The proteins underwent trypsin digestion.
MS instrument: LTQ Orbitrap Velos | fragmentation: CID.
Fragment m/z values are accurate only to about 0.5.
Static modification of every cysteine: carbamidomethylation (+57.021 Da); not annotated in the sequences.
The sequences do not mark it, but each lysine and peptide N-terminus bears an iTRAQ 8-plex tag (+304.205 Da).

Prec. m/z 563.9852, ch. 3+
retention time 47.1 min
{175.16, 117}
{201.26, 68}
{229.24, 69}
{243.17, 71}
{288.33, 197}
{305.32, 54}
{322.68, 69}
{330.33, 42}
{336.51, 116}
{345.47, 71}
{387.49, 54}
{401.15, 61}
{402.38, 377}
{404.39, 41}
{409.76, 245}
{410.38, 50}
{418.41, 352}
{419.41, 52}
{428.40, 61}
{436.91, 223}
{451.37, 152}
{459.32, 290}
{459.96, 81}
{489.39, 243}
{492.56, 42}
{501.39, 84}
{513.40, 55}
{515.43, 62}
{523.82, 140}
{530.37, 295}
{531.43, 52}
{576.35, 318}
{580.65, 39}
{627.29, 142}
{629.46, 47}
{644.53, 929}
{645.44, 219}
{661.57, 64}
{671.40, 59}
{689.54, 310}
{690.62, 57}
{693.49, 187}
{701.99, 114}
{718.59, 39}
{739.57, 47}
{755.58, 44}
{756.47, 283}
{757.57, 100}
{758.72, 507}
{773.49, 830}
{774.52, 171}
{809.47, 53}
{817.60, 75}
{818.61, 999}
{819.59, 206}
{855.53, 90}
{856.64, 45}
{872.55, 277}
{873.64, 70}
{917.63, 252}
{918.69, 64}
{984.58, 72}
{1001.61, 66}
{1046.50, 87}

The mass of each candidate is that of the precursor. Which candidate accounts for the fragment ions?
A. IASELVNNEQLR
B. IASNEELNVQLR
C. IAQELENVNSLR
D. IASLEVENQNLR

Final answer: D, IASLEVENQNLR. Matched fragment ions of the b and y series: 12 for A, 9 for B, 5 for C and 20 for D.

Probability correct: 99%
Labelled peaks:
m/z 175.16: y1+
m/z 288.33: y2+
m/z 387.49: y6++
m/z 402.38: y3+
m/z 418.41: b1+
m/z 419.41: b1+ 13C
m/z 436.91: y7++
m/z 459.32: b6++
m/z 489.39: b2+
m/z 501.39: y8++
m/z 513.40: y4-NH3+
m/z 523.82: b7++
m/z 530.37: y4+
m/z 531.43: y4+ 13C
m/z 576.35: b3+
m/z 644.53: y5+
m/z 645.44: y5+ 13C
m/z 661.57: a4+
m/z 689.54: b4+
m/z 690.62: b4+ 13C
m/z 701.99: b10++
m/z 756.47: y6-NH3+
m/z 757.57: y6-NH3+ 13C
m/z 758.72: b11++
m/z 773.49: y6+
m/z 774.52: y6+ 13C
m/z 818.61: b5+
m/z 819.59: b5+ 13C
m/z 855.53: y7-NH3+
m/z 856.64: y7-NH3+ 13C
m/z 872.55: y7+
m/z 873.64: y7+ 13C
m/z 917.63: b6+
m/z 918.69: b6+ 13C
m/z 984.58: y8-NH3+
m/z 1001.61: y8+